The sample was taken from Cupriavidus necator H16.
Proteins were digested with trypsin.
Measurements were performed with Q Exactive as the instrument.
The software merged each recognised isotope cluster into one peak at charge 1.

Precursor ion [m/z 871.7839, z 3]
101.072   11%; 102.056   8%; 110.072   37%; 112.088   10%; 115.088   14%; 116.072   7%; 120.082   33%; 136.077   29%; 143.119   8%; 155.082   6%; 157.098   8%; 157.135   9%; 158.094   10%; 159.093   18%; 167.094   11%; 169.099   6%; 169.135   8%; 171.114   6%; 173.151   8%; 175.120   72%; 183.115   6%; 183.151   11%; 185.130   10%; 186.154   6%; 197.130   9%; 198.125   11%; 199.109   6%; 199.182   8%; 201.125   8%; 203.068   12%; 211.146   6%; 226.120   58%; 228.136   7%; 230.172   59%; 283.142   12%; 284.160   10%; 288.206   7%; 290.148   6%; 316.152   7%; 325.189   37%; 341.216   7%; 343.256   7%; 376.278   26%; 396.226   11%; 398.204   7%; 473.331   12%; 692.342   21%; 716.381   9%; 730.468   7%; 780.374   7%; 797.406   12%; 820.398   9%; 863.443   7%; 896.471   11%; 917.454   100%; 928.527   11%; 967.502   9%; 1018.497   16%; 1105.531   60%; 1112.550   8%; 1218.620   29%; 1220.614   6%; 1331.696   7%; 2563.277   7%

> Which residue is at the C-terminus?
R = arginine.

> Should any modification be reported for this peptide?
No, none.

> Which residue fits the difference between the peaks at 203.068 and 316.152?
Difference 113.084, in line with leucine or isoleucine (L/I) (residue mass 113.084).

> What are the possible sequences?
SDIPQVMNGLGVAIISTPQGLMTDR
How sure: 0.99

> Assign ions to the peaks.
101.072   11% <imm(Q)>; 102.056   8% <unknown>; 110.072   37% <unknown>; 112.088   10% <imm(R-NH3)>; 115.088   14% <unknown>; 116.072   7% <unknown>; 120.082   33% <unknown>; 136.077   29% <unknown>; 143.119   8% <unknown>; 155.082   6% <unknown>; 157.098   8% <unknown>; 157.135   9% <unknown>; 158.094   10% <y1-NH3>; 159.093   18% <unknown>; 167.094   11% <unknown>; 169.099   6% <unknown>; 169.135   8% <unknown>; 171.114   6% <unknown>; 173.151   8% <unknown>; 175.120   72% <y1>; 183.115   6% <unknown>; 183.151   11% <unknown>; 185.130   10% <unknown>; 186.154   6% <unknown>; 197.130   9% <unknown>; 198.125   11% <unknown>; 199.109   6% <unknown>; 199.182   8% <unknown>; 201.125   8% <unknown>; 203.068   12% <b2>; 211.146   6% <unknown>; 226.120   58% <unknown>; 228.136   7% <internal GLG>; 230.172   59% <unknown>; 283.142   12% <internal PQG>; 284.160   10% <unknown>; 288.206   7% <unknown>; 290.148   6% <y2>; 316.152   7% <b3>; 325.189   37% <internal PQV>; 341.216   7% <unknown>; 343.256   7% <unknown>; 376.278   26% <unknown>; 396.226   11% <internal PQGL>; 398.204   7% <unknown>; 473.331   12% <unknown>; 692.342   21% <y6>; 716.381   9% <unknown>; 730.468   7% <unknown>; 780.374   7% <unknown>; 797.406   12% <unknown>; 820.398   9% <y7>; 863.443   7% <unknown>; 896.471   11% <unknown>; 917.454   100% <y8>; 928.527   11% <unknown>; 967.502   9% <unknown>; 1018.497   16% <y9>; 1105.531   60% <y10>; 1112.550   8% <b11>; 1218.620   29% <y11>; 1220.614   6% <unknown>; 1331.696   7% <y12>; 2563.277   7% <unknown>

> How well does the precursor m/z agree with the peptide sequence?
Against the calculated m/z of 871.7840, the error is -0.1 ppm.